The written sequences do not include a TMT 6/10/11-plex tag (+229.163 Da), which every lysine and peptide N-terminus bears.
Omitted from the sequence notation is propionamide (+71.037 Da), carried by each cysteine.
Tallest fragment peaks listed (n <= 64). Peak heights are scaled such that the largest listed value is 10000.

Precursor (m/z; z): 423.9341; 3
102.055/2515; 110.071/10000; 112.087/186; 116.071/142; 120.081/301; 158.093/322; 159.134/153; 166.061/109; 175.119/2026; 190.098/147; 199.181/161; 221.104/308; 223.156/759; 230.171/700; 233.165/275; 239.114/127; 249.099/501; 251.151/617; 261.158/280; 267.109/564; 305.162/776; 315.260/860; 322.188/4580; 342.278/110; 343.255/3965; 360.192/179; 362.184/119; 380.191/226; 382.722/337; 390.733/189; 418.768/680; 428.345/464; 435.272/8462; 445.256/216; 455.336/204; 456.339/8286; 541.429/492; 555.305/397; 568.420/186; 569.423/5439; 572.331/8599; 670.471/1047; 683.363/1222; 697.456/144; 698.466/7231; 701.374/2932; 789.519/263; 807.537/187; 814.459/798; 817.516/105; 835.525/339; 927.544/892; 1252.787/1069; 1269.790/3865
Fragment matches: Imm-E (102.055) | Imm-H (110.071) | Imm-R-NH3 (112.087) | Imm-F (120.081) | y1-NH3 (158.093) | y1 (175.119) | int HI-CO (223.156) | cleaved tag (230.171) | int IF-CO (233.165) | int EH-CO (239.114) | int EH-H2O (249.099) | int HI (251.151) | int IF (261.158) | int EH (267.109) | y2-NH3 (305.162) | a1 (315.260) | y2 (322.188) | b1 (343.255) | int LEH-H2O (362.184) | int LEH (380.191) | a2 (428.345) | y3 (435.272) | b2 (456.339) | a3 (541.429) | y4-NH3 (555.305) | b3 (569.423) | y4 (572.331) | a4 (670.471) | y5-H2O (683.363) | b4 (698.466) | y5 (701.374) | y6 (814.459) | b5-H2O (817.516) | b5 (835.525) | y7 (927.544) | prec (1269.790)
First choice: ILLEHIFR
Conf.: 99%
Modifications: only the fixed ones; Chemical formula: C58[13C]4H101N14[15N]O13; Monoisotopic mass: 1268.7808 Da; Error: -0.2 ppm; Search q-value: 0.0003; Species: Mus musculus; Observed mass: 1268.780 Da

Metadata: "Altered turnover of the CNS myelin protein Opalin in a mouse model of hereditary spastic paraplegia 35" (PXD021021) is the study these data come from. Derived from Mus musculus. The sample: material: brain myelin; mixed conditions: wild type and FA2H knockout at 6, 13 and 17 months. Digestion enzyme: trypsin. Mass spectrometer used: LTQ Orbitrap Velos. Fragment peaks have been charge-reduced to 1+ wherever their charge could be determined.